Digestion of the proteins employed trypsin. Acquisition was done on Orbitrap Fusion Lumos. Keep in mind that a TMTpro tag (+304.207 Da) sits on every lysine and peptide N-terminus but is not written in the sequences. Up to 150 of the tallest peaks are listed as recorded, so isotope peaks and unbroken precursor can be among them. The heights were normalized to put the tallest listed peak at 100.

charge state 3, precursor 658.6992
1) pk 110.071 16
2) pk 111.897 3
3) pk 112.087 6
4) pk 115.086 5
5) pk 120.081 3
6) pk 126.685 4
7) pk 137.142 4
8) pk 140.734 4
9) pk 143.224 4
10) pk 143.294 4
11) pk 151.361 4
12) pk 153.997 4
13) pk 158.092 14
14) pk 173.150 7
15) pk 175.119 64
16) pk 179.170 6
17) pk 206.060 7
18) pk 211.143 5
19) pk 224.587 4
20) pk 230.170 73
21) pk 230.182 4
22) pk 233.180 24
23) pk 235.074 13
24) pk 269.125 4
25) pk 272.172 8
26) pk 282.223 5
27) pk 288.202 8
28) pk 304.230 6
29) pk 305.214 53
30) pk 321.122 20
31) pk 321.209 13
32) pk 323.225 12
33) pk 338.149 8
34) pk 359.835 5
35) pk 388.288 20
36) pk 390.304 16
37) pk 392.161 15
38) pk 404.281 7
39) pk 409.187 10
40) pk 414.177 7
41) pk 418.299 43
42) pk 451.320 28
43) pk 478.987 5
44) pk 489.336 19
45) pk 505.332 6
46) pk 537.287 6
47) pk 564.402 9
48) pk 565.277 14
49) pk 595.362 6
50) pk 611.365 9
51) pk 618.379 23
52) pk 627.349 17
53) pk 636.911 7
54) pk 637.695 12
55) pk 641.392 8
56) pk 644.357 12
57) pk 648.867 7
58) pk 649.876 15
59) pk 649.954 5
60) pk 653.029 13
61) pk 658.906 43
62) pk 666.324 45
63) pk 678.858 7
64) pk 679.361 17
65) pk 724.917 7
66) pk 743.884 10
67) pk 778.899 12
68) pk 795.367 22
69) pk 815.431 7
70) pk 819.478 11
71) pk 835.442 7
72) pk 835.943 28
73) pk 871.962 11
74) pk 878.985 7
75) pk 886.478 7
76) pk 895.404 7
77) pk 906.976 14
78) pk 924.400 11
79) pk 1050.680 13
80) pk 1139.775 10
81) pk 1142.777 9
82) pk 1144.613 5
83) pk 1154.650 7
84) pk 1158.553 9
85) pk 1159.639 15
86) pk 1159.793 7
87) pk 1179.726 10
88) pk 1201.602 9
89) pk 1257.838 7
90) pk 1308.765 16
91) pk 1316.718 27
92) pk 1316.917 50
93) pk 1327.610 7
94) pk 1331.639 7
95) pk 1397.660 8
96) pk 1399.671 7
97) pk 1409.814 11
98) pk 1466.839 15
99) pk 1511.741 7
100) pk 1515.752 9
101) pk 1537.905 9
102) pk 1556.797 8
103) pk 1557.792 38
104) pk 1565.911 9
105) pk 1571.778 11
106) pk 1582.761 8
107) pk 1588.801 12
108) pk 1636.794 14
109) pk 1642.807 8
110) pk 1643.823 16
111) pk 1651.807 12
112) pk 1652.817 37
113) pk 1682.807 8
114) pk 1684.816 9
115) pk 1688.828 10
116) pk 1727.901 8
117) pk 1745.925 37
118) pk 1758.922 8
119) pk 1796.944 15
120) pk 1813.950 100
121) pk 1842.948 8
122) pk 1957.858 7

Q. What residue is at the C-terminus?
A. Arginine, symbol R.

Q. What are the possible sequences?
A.
* LAEKEETGVAM[Dioxidation]R (90%)

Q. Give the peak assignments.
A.
112.087,Imm-R-NH3
158.092,y1-NH3
175.119,y1
305.214,intact tag
321.122,y2-NH3
338.149,y2
390.304,a1
392.161,y3-NH3
409.187,y3
418.299,b1
489.336,b2
565.277,y5
618.379,b3
653.029,prec-NH3^3
666.324,y6
678.858,y9^2
724.917,b8-H2O^2
778.899,y11^2
795.367,y7
1050.680,b4
1179.726,b5
1308.765,b6
1409.814,b7
1466.839,b8
1537.905,a9
1556.797,y11
1565.911,b9

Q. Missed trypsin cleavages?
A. Count: 1. Location: after K4.

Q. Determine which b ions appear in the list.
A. b1, b2, b3, b4, b5, b6, b7, b8 and b9.

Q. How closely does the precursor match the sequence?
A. That is an error of +0.5 ppm, since the calculated m/z is 658.6989.

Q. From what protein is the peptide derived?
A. Protein-glutamine gamma-glutamyltransferase 2 (Tgm2, P21981), residues 465 to 476.